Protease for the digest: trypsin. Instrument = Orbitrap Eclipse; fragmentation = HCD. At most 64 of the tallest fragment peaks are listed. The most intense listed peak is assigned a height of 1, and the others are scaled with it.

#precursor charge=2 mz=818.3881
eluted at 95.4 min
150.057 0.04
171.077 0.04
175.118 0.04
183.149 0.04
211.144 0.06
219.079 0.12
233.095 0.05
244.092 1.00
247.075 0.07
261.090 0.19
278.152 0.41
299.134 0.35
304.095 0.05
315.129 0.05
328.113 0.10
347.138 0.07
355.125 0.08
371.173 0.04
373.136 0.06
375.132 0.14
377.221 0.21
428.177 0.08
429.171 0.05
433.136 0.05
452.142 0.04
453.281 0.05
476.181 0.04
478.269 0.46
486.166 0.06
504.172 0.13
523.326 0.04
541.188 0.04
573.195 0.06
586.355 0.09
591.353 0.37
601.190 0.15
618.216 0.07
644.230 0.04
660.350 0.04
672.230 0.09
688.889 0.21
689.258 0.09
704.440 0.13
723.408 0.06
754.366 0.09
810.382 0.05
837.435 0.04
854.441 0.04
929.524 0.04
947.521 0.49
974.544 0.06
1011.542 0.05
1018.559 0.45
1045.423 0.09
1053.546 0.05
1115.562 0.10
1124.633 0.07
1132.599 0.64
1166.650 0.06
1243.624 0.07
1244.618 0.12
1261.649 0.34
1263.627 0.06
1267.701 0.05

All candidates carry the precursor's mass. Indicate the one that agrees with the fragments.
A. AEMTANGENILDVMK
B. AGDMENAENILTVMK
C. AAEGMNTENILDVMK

Option B.

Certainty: very strong
Ion assignments: 278.152 [y2]; 377.221 [y3]; 478.269 [y4]; 591.353 [y5]; 704.440 [y6]; 947.521 [y8]; 1018.559 [y9]; 1132.599 [y10]; 1261.649 [y11]; 754.366 [y13^2+]; 244.092 [b3]; 375.132 [b4]; 504.172 [b5]; 618.216 [b6]; 689.258 [b7]; 1045.423 [b10]; 1243.624 [y11-18]; 1244.618 [y11-17]; 486.166 [b5-18]; 601.190 [b6-17]; 672.230 [b7-17]; 347.138 [a4]; 476.181 [a5]; 219.079 [internal-DM-28]; 233.095 [internal-ME-28]; 247.075 [internal-DM]; 261.090 [internal-ME]; 304.095 [internal-GDM]; 315.129 [internal-ENA]; 429.171 [internal-NAEN]; 433.136 [internal-GDME]